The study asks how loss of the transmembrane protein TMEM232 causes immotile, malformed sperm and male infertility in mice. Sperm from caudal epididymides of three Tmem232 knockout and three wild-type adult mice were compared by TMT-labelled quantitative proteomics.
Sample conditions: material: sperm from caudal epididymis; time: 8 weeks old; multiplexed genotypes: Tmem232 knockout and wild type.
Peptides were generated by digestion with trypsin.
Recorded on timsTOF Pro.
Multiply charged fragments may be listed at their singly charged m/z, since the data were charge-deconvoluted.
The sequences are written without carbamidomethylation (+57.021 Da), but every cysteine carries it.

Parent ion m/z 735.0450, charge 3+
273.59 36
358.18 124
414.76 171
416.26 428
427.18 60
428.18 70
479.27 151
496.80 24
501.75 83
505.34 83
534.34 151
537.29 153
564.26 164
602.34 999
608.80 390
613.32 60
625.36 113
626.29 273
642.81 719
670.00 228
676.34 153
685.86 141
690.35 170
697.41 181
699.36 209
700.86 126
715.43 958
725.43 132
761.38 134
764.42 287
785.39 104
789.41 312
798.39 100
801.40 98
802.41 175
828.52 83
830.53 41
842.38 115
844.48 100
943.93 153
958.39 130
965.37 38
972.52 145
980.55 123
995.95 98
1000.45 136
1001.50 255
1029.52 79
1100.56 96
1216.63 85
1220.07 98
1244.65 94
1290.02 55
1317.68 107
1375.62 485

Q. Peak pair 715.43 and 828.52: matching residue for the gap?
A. For a gap of 113.09, the match is leucine or isoleucine (L/I), with residue mass 113.08.

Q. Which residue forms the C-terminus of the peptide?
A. Residue: arginine (R).

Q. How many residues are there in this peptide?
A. Peptide length = 19 residues.

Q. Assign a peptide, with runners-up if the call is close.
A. KPTTTM[+15.9949]IPDVDCLLWAIGR
Confidence: confident, 99%

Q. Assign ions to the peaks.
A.
mz,ion
358.18,M[+15.9949]IP internal
414.76,y7++
416.26,y4
427.18,PDVD internal
602.34,y5
676.34,b6
699.36,y12-NH3++
715.43,y6
764.42,y13++
789.41,b7
801.40,b14++
828.52,y7
1001.50,b9
1029.52,y18-NH3++
1100.56,b10
1317.68,y11
1375.62,b12

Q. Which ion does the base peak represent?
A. The signal at m/z 602.34 is annotated y5: the last 5 residues (WAIGR), charge 1+.

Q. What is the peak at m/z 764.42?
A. The peak at m/z 764.42 belongs to y13++, i.e. the last 13 residues (IPDVDCLLWAIGR), charge 2+.